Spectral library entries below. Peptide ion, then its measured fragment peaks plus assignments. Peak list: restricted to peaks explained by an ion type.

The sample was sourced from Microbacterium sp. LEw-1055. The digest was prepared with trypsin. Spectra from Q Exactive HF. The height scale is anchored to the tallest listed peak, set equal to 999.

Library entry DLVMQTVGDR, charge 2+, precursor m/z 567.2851
86.097	999	L/I immonium
104.052	116	M immonium
175.119	526	y1
201.122	778	a2
229.118	942	b2
547.285	122	y5
675.340	151	y6
806.379	379	y7
ID confidence: 0.99